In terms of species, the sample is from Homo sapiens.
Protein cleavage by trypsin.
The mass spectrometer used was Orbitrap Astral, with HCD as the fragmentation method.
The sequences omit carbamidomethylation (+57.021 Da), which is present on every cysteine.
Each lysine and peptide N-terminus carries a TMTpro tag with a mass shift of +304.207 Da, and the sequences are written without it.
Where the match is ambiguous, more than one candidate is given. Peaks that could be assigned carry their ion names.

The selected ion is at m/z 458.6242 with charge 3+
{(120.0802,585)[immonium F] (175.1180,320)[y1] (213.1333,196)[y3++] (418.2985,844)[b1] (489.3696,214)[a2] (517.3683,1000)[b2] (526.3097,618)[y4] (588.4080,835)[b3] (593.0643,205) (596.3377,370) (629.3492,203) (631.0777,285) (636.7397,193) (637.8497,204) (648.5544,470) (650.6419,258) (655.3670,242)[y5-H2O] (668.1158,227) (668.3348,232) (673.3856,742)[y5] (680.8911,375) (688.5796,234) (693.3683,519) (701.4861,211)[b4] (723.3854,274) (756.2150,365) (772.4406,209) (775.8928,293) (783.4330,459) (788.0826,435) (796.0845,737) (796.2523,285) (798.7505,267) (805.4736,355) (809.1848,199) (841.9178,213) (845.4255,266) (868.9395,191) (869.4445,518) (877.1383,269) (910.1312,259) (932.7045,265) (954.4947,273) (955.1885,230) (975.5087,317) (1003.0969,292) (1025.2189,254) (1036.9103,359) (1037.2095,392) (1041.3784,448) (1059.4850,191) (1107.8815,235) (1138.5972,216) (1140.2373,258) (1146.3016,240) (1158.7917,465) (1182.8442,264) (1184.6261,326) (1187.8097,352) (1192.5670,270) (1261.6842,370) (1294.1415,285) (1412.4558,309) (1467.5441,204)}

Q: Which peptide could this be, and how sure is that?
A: LVAIFTHLR
Confidence in the match: 99%
Other candidates: none close